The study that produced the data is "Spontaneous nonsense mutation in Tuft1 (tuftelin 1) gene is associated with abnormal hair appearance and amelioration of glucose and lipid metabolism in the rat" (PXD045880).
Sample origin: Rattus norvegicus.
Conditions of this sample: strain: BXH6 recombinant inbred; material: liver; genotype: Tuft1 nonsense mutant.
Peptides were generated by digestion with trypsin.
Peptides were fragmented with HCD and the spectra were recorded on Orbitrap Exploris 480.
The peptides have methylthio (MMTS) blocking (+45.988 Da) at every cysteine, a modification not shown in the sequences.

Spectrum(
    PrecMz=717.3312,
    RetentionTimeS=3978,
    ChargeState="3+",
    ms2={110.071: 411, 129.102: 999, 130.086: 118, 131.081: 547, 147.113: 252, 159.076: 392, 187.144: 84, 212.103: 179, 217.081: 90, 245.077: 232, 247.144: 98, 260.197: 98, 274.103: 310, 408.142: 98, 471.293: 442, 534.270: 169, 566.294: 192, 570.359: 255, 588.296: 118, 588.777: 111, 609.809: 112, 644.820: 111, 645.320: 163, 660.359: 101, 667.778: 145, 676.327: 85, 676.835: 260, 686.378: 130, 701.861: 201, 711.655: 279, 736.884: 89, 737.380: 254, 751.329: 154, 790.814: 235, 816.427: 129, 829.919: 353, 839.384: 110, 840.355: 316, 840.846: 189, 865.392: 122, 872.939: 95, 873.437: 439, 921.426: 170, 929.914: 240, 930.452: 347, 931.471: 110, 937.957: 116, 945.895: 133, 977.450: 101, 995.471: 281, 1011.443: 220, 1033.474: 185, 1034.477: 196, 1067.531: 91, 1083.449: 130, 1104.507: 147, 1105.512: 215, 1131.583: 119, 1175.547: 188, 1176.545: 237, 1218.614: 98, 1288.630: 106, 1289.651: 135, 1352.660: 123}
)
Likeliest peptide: KYEDICPSTHNMDVPNIK - very high
Theoretical neutral mass: 2148.9642 Da
Precursor mass error: +3.5 ppm
Matched intensity: 42%
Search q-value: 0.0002
Neutral mass: 2148.972 Da
Annotated peaks: y1 = 147.113; y2 = 260.197; y4 = 471.293; y5 = 570.359; y7 = 816.427; y9 = 1067.531; y9 2+ = 534.270; y12 = 1352.660; y12 2+ = 676.835; y13 2+ = 751.329; y15 2+ = 865.392; y16 2+ = 929.914; y17 2+ = 1011.443; b9 = 1083.449; b11 2+ = 667.778; b13 2+ = 790.814; b14 2+ = 840.355; b16 2+ = 945.895; y1-H2O = 129.102; y1-NH3 = 130.086; prec-NH3 3+ = 711.655; internal-YED = 408.142; imm(H) = 110.071
Further peaks fit a co-eluting peptide: SADESGQALLAAGHYASDEVR, 3+, precursor 716.34. Ions: b2 = 159.076; b3 = 274.103; y6 = 676.327; y7 = 839.384; y9 = 1033.474; y10 = 1104.507; y11 = 1175.547; y12 = 1288.630